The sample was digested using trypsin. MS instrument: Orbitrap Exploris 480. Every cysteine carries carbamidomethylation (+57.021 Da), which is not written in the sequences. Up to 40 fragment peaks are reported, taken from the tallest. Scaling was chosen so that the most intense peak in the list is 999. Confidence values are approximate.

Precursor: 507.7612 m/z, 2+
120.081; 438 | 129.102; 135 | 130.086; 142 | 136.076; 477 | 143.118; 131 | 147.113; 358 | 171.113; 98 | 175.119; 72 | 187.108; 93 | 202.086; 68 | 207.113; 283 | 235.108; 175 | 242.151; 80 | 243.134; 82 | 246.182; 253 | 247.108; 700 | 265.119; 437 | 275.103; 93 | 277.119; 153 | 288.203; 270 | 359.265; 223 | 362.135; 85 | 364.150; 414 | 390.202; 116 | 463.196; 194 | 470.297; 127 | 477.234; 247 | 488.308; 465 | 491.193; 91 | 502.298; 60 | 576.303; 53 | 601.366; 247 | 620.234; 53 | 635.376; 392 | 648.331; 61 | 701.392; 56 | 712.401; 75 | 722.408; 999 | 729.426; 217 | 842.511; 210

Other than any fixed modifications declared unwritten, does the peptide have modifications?
Nope.

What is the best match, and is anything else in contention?
EYSFELVK
Certainty: confident, 99%
Other candidates: none close

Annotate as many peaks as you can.
120.081 F immonium, 129.102 y1-H2O, 130.086 y1-NH3, 136.076 Y immonium, 147.113 y1, 207.113 internal SF-CO, 235.108 internal SF, 243.134 internal EL, 246.182 y2, 265.119 a2, 275.103 b2-H2O, 277.119 internal FE, 359.265 y3, 362.135 b3-H2O, 364.150 internal SFE, 390.202 internal FEL, 470.297 y4-H2O, 477.234 internal SFEL, 488.308 y4, 635.376 y5, 722.408 y6

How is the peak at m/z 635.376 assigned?
The ion y5 accounts for m/z 635.376: the last 5 residues (FELVK), charge 1+.